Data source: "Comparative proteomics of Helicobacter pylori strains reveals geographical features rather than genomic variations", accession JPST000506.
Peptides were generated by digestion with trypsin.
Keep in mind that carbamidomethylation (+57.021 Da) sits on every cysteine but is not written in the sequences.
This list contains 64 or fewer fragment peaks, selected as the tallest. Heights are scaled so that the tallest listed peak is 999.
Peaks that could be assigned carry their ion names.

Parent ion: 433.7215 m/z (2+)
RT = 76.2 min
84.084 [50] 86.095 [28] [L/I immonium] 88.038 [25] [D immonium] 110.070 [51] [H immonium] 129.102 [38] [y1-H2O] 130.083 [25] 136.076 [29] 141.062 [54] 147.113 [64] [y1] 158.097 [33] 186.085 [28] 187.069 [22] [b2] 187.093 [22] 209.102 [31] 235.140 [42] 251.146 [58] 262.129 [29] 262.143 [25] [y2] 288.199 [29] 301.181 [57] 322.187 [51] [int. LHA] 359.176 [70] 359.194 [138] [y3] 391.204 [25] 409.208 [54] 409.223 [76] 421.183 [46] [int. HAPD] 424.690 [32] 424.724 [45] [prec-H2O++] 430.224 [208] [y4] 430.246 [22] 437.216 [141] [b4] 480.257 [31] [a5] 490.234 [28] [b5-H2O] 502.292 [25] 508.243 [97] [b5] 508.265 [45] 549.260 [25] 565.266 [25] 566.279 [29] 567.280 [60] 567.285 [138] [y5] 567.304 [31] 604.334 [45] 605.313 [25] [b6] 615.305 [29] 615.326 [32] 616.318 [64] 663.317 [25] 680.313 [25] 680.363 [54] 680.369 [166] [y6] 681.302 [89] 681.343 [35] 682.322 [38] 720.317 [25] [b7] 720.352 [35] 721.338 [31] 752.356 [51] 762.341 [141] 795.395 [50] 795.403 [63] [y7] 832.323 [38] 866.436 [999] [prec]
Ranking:
* ADLHAPDK (secure, 99%)
Modified residues: none | Molecular formula: C37H59N11O13 | Mass error: -1.1 ppm | Matched intensity: 58%